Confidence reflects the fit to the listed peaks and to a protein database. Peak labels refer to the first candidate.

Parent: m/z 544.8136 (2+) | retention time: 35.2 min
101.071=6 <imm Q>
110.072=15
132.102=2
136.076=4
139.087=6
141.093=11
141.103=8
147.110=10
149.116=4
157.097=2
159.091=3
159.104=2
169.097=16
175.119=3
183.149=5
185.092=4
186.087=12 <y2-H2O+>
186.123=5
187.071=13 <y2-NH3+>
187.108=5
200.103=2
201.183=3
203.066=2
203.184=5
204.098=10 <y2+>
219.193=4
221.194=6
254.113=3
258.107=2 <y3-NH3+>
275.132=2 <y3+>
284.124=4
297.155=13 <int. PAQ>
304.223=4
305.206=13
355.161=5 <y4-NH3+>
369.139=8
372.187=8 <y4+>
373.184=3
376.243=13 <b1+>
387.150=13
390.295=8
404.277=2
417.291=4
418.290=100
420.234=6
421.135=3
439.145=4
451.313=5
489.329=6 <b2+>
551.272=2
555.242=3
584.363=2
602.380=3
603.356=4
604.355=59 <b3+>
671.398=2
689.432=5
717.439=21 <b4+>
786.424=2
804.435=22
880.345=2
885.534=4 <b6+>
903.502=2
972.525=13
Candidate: (+304.21)-AIDIPAQG, 99%
Formula: C41[13C]7H81N12[15N]O15
Error: -4.9 ppm
Share of listed intensity explained: 32%
Backbone bonds with an ion: 6 of 7
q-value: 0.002
Neutral mass: 1087.613 Da
Termini: one end was not made by the enzyme
Stretches of unproven order: Q7-G8

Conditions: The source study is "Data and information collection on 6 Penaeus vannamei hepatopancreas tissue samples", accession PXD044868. Sample: Penaeus vannamei. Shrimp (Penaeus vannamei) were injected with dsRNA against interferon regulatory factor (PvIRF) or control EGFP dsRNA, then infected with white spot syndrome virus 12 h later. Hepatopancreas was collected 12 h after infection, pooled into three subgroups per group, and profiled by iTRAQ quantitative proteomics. Conditions of this sample: material: hepatopancreas; treatment: white spot syndrome virus infection; time: 12 h post infection. The digestion used trypsin. Acquisition instrument: Q Exactive HF.